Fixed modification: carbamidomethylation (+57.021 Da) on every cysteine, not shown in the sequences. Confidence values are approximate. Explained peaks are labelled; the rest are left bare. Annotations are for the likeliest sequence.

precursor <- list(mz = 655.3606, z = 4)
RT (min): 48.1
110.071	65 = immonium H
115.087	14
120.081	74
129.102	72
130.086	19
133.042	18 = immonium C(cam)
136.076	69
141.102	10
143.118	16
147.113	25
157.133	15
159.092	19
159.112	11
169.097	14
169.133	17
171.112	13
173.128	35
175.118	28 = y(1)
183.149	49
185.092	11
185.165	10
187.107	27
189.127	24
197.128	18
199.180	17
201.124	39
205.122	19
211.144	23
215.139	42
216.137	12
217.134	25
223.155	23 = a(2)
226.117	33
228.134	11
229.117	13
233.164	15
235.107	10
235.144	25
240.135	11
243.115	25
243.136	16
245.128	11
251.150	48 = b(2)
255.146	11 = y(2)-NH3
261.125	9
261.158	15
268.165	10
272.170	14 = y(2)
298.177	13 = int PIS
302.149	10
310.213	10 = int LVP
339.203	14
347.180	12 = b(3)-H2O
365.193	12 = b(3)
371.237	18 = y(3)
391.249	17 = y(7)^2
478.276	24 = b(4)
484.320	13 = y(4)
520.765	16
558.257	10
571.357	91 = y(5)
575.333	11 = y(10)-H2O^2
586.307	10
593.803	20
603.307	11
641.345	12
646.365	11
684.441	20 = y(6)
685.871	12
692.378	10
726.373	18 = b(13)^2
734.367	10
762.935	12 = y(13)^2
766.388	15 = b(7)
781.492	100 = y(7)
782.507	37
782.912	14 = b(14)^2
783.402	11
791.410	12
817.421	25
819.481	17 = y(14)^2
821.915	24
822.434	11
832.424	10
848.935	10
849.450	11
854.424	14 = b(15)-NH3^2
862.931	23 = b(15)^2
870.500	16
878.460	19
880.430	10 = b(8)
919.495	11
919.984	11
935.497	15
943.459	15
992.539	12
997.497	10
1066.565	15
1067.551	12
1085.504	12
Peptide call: HLNISSNNTLSRNLCLPISLVPR
How sure: secure
Chemical formula: C112H192N36O34S
Calculated monoisotopic mass: 2617.4122 Da
Precursor error: +0.4 ppm
Explained intensity: 33%
Backbone bonds with an ion: 17 of 22
Observed mass: 2617.413 Da
Order not fixed by the main ion series: H1-L2, S5-N7, S11-N13

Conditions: Sample details: run type: standard. Fragmentation was done with HCD. The sample consists of synthetic peptides.